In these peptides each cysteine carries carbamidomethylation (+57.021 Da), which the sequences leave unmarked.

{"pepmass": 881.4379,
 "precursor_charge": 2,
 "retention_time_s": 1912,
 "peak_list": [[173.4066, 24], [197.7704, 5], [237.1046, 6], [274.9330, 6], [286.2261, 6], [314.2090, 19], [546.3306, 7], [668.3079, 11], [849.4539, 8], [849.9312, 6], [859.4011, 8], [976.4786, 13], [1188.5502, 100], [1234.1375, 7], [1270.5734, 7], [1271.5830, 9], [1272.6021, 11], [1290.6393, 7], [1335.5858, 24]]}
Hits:
* SLLIM[Oxidation]PDSDISEQAAR - fairly confident, 90%
Monoisotopic mass: 1760.8615 Da
Matched intensity: 59%
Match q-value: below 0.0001
Source protein: Sensor protein KdpD (kdpD2, A0A0D8FTI1)
Organism: Ferrimicrobium acidiphilum
Precursor neutral mass: 1760.861 Da
Residues the ladder does not order: S1-L3, P6-D7, S8-R16
Labelled peaks: b3 314.2090, y12++ 668.3079, y9 976.4786, y11 1188.5502, y12 1335.5858

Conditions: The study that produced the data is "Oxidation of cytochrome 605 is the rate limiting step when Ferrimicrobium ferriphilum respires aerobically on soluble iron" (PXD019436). Derived from Ferrimicrobium acidiphilum DSM 19497. Conditions of this sample: strain: DSM 19497; material: cells. The proteins underwent trypsin digestion. Spectra were recorded on Orbitrap Fusion using HCD fragmentation.